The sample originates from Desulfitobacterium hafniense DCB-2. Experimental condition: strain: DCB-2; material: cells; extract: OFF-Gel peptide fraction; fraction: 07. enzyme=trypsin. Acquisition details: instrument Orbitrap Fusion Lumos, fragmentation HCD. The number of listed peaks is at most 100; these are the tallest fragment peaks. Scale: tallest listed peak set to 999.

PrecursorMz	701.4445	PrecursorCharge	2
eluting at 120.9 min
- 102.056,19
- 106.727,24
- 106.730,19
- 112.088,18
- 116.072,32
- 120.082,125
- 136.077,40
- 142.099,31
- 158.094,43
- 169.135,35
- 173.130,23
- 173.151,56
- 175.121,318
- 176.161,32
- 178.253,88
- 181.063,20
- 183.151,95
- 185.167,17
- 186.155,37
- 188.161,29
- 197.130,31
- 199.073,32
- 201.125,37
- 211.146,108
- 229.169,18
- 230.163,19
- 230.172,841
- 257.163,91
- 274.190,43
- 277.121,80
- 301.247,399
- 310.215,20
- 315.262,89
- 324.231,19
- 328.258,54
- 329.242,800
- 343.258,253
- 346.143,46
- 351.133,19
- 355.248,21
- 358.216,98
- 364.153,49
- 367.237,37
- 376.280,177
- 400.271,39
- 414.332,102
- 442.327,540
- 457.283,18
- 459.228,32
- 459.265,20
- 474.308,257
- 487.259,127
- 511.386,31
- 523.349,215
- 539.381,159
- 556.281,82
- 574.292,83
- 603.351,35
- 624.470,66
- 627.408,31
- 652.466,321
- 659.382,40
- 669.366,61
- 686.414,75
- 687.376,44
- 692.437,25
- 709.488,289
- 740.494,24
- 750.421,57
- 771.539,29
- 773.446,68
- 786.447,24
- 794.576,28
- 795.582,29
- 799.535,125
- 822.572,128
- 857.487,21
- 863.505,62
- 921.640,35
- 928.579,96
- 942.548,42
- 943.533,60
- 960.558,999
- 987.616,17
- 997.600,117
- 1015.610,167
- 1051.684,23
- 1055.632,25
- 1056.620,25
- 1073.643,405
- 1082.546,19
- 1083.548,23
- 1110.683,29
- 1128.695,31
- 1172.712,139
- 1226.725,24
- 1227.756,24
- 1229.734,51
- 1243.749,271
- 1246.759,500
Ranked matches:
- (tmt)-VIPLFESIVR (prob. 99%)
Modified residues: a TMT 6/10/11-plex tag on the N-terminus; Monoisotopic mass: 1400.8594 Da; Error: +10.7 ppm; Intensity explained: 68%; Backbone bonds with an ion: 9 of 9; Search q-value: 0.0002; Organism: Desulfitobacterium hafniense; Order not fixed by the main ion series: none
Fragment matches: 102.056 Imm-E, 112.088 Imm-R-NH3, 120.082 Imm-F, 158.094 y1-NH3, 173.130 int SI-CO, 175.121 y1, 183.151 int IP-CO, 201.125 int SI, 211.146 int IP, 230.172 cleaved tag, 257.163 y2-NH3, 274.190 y2, 277.121 int FE, 301.247 a1, 324.231 int IPL, 329.242 b1, 346.143 int FES-H2O, 358.216 int PLF, 364.153 int FES, 414.332 a2, 442.327 b2, 457.283 y4-NH3, 474.308 y4, 487.259 int PLFE, 511.386 a3, 539.381 b3, 574.292 int PLFES, 603.351 y5, 624.470 a4, 652.466 b4, 687.376 int PLFESI, 692.437 parent-H2O 2+, 750.421 y6, 771.539 a5, 799.535 b5, 863.505 y7, 928.579 b6, 942.548 y8-H2O, 943.533 y8-NH3, 960.558 y8, 987.616 a7, 997.600 b7-H2O, 1015.610 b7, 1055.632 y9-H2O, 1056.620 y9-NH3, 1073.643 y9, 1110.683 b8-H2O, 1128.695 b8, 1227.756 b9